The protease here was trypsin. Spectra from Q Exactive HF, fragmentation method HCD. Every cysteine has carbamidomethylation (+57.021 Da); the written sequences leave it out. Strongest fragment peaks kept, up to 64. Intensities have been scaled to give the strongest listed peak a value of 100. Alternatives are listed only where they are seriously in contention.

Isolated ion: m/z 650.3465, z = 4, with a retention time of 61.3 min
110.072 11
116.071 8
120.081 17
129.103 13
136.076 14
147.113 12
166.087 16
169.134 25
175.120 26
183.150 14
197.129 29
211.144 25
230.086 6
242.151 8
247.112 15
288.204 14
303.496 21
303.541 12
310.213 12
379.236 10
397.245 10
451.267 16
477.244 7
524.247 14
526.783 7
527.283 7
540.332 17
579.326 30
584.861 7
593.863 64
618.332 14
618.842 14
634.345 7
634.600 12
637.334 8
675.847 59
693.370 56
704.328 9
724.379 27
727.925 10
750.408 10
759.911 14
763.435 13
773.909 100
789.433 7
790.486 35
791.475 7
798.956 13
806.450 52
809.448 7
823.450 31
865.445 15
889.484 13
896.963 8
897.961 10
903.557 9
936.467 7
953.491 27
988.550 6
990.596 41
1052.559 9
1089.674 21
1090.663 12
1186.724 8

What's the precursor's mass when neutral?
2597.357 Da, obtained as 4 × (m/z − 1.00728).

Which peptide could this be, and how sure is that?
ASVHELLDKLEDPVVM[+15.9949]LNQYIR
Confidence: 99%

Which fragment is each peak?
* 110.072 = Imm-H
* 136.076 = Imm-Y
* 169.134 = internal-PV-CO
* 175.120 = y1
* 197.129 = internal-PV
* 247.112 = internal-VM[+15.9949]
* 288.204 = y2
* 451.267 = y3
* 477.244 = y7^2
* 524.247 = b5
* 526.783 = y8^2
* 527.283 = y8^2 13C
* 579.326 = y4
* 618.332 = b11^2
* 634.345 = precursor-CH4SO^4
* 634.600 = precursor-CH4SO^4 13C
* 637.334 = b6
* 675.847 = b12^2
* 693.370 = y5
* 724.379 = b13^2
* 750.408 = b7
* 773.909 = b14^2
* 789.433 = y6-NH3
* 806.450 = y6
* 823.450 = b15^2
* 865.445 = b8
* 896.963 = b16^2
* 936.467 = y7-NH3
* 953.491 = y7
* 1052.559 = y8

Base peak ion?
m/z: 773.909 | Ion: b14^2 | Description: the first 14 residues (ASVHELLDKLEDPV), charge 2+